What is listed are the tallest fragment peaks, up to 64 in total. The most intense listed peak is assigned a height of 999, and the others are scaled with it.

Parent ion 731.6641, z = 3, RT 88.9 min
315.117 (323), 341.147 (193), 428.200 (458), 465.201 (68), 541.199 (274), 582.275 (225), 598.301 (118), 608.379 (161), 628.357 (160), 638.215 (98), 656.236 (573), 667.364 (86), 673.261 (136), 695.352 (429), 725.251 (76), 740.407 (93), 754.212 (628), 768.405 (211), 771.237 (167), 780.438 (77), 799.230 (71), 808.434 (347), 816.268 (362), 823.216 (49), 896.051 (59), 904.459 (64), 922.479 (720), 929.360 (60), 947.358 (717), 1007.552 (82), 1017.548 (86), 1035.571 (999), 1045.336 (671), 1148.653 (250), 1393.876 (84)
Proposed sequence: GLGLPGC[Carbamidomethyl]IPGLLPENS[Phospho]MDC[Carbamidomethyl]I
ID confidence: 0.60
Labelled peaks:
int(PEN) 341.15
a8 740.41
int(PENS[Phospho]MD) 754.21
b8 768.41
b10-H2O 904.46
b10 922.48
y8-H3PO4 947.36
b11-H2O 1017.55
b11 1035.57
y8 1045.34
b12 1148.65

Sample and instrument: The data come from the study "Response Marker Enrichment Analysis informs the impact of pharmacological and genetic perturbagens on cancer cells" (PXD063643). The sample was obtained from Homo sapiens. Conditions of this sample: strain: P31/FUJ; material: acute myeloid leukaemia cell line cells; health: acute myeloid leukaemia; treatment: cytarabine; dose: 2 µM; time: 2 h; extract: phosphopeptide enrichment (TiO2). The peptides come from proteins digested with trypsin. Spectrometer: Q Exactive.